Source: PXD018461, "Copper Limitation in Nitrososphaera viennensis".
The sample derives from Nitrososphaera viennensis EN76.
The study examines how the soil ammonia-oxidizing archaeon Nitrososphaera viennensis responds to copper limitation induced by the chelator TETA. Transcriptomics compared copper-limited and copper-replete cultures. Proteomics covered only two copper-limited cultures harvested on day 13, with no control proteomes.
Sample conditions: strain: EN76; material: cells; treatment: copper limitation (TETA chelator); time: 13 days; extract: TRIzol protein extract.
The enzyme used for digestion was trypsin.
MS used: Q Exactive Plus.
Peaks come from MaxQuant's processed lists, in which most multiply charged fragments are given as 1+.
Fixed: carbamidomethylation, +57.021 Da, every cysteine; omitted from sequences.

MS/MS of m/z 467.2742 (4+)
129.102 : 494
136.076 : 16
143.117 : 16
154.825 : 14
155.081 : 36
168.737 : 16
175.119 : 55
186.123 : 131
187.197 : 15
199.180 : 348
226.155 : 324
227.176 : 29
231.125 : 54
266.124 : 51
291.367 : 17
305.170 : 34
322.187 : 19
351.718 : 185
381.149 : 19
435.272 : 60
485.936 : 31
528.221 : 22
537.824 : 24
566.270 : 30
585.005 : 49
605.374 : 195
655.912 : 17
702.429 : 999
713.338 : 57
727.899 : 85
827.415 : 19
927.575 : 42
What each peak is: y(1) (175.119), y(2) (322.187), y(3) (435.272), y(5) (605.374), y(6) (702.429), y(6)++ (351.718), y(8) (927.575), y(9)++ (537.824), y(12)++ (727.899), y(15)+++ (585.005), b(2) (227.176), a(2) (199.180), int. PG (155.081), int. GK (186.123), int. PK (226.155), int. HQ (266.124), int. HQD (381.149), int. HQDF (528.221)
Candidate peptides:
  IIGKHQDFPKPGILFR, probability 0.99
Formula: C89H140N24O20
Calculated monoisotopic mass: 1865.0676 Da
Precursor mass error: +0.1 ppm
From protein: Adenine phosphoribosyltransferase (apt, A0A060HL96)
Residues: 28-43
Species: Nitrososphaera viennensis
Observed mass: 1865.068 Da
Order taken from the database: G3-K4, H5-D7, P9-K10, G12-I13